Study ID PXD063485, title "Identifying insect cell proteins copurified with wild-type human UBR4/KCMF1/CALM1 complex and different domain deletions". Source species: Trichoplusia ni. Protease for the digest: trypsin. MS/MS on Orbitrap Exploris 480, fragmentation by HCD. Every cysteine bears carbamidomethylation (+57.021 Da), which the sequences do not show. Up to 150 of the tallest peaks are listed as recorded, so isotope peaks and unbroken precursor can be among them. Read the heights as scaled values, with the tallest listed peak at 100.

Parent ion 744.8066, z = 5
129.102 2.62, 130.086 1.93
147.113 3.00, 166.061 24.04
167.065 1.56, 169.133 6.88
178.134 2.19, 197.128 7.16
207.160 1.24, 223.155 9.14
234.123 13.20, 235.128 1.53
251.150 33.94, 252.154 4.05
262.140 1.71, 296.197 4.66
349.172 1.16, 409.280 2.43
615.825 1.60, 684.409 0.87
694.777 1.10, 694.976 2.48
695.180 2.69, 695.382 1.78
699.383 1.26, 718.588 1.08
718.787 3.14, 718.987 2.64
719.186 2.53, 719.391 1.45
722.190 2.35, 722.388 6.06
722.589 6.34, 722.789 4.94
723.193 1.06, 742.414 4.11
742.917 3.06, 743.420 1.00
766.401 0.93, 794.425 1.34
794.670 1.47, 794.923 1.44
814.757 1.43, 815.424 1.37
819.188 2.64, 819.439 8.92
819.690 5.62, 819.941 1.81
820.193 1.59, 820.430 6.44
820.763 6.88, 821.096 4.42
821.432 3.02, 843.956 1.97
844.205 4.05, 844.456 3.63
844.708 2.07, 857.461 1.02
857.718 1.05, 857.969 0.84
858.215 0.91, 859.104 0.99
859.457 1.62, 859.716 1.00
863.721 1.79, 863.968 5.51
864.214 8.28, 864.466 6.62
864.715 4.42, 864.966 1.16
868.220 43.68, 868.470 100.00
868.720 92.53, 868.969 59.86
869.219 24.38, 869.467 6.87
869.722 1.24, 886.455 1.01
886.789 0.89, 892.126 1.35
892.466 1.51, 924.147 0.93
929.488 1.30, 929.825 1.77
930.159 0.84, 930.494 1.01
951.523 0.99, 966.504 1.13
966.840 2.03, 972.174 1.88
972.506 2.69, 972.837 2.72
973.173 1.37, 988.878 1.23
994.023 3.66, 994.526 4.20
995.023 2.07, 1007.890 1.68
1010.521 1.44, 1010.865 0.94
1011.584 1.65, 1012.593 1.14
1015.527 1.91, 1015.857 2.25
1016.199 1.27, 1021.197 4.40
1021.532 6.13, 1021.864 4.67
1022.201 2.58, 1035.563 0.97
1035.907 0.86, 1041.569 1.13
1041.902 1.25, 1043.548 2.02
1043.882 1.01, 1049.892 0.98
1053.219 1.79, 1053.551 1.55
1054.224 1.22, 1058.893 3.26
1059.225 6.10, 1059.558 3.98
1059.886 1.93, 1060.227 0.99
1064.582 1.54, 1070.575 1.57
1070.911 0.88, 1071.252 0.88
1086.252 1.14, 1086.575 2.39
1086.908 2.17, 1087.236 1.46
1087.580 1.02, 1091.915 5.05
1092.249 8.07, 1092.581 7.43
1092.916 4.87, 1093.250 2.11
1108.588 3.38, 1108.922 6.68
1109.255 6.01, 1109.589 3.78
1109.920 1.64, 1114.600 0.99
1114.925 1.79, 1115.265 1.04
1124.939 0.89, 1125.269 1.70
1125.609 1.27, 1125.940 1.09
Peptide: IHPVVLFQIVDAYERRNADSHRVIGTLLGTSDK
Estimated probability: 0.90
Formula: C165H267N49O49 | Theoretical neutral mass: 3718.9907 Da | Bond coverage: 14 of 32 | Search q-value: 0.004 | Neutral mass: 3718.997 Da | Order not fixed by the main ion series: I9-D11, A12-E14, R15-D19, S20-T30
What each peak is: 147.113 [y1] | 262.140 [y2] | 349.172 [y3] | 742.414 [y14^2] | 699.383 [y19^3] | 820.430 [y22^3] | 929.488 [y25^3] | 972.174 [y26^3] | 1021.197 [y27^3] | 1058.893 [y28^3] | 1091.915 [y29^3] | 1124.939 [y30^3] | 694.777 [y31^5] | 722.190 [y32^5] | 251.150 [b2] | 129.102 [y1-H2O] | 130.086 [y1-NH3] | 223.155 [a2] | 252.154 [b2 isotope] | 694.976 [y31^5 isotope] | 695.180 [y31^5 2nd isotope] | 695.382 [y31^5 3rd isotope] | 722.388 [y32^5 isotope] | 722.589 [y32^5 2nd isotope] | 722.789 [y32^5 3rd isotope] | 742.917 [y14^2 isotope] | 743.420 [y14^2 2nd isotope] | 820.763 [y22^3 isotope] | 821.096 [y22^3 2nd isotope] | 821.432 [y22^3 3rd isotope] | 929.825 [y25^3 isotope] | 930.159 [y25^3 2nd isotope] | 930.494 [y25^3 3rd isotope] | 972.506 [y26^3 isotope] | 972.837 [y26^3 2nd isotope] | 973.173 [y26^3 3rd isotope] | 1021.532 [y27^3 isotope] | 1021.864 [y27^3 2nd isotope] | 1022.201 [y27^3 3rd isotope] | 1059.225 [y28^3 isotope] | 1059.558 [y28^3 2nd isotope] | 1059.886 [y28^3 3rd isotope] | 1092.249 [y29^3 isotope] | 1092.581 [y29^3 2nd isotope] | 1092.916 [y29^3 3rd isotope] | 1125.269 [y30^3 isotope] | 1125.609 [y30^3 2nd isotope] | 1125.940 [y30^3 3rd isotope]